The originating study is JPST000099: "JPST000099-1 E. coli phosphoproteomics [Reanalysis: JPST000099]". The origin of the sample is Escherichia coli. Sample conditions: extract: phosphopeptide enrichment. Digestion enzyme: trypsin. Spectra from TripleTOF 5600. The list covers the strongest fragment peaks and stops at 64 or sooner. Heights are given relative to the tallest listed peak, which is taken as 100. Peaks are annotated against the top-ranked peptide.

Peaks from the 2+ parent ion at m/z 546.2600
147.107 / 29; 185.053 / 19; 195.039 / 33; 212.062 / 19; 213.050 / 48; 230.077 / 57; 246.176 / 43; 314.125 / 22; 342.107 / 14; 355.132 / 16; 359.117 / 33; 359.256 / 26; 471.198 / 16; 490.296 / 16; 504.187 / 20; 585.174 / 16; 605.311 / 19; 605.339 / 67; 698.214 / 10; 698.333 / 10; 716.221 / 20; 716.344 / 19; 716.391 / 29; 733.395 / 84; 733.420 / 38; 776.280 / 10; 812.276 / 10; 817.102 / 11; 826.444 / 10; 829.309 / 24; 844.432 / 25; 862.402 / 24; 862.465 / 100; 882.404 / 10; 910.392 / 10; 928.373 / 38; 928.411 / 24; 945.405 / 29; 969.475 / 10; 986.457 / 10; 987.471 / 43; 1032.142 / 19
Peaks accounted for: {"246.176": "y2", "490.296": "y4", "605.339": "y5", "733.395": "y6", "230.077": "b2", "359.117": "b3", "945.405": "b8", "844.432": "y7-H2O", "213.050": "b2-NH3", "585.174": "b5-NH3", "716.221": "b6-NH3", "829.309": "b7-NH3", "928.373": "b8-NH3"}
Suggested sequence: DNEQDMIVK 0.99
Modified residues: none
Chemical formula: C44H74N12O18S
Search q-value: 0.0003
Measured neutral mass: 1090.505 Da
Order taken from the database: D1-N2, M6-I7